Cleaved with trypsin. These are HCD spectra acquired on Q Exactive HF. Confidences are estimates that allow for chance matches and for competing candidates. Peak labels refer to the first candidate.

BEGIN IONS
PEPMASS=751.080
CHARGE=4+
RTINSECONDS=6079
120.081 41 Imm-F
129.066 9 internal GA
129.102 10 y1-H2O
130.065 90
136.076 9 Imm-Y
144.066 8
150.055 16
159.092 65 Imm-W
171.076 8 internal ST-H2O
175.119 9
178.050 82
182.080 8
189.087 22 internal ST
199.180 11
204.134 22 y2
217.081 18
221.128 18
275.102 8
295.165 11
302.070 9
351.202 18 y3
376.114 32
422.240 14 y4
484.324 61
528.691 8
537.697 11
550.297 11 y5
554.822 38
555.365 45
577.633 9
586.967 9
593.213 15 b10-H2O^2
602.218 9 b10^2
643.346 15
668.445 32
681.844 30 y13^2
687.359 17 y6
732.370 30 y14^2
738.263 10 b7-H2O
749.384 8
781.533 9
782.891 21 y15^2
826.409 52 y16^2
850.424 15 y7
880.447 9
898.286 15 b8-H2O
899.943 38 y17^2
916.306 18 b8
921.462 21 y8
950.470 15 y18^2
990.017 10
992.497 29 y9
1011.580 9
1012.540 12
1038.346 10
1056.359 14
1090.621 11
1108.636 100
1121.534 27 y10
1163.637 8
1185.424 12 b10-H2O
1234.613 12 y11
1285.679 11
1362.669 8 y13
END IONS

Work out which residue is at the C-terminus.
K (lysine).

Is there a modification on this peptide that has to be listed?
Yes, list carbamidomethylation on C5 and carbamidomethylation on C8.

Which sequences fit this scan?
EQGHC[Carbamidomethyl]GSC[Carbamidomethyl]WTFSTTGALEAAYHQAFGK
Confidence in the match: very strong, 99%

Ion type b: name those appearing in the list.
b8 and b10.

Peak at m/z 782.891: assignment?
m/z 782.891: y15^2, the last 15 residues (TTGALEAAYHQAFGK), charge 2+.

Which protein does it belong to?
Thiol protease aleurain-like (At3g45310, Q8RWQ9), residues 158 to 184 (other genes whose proteins hold it: 3).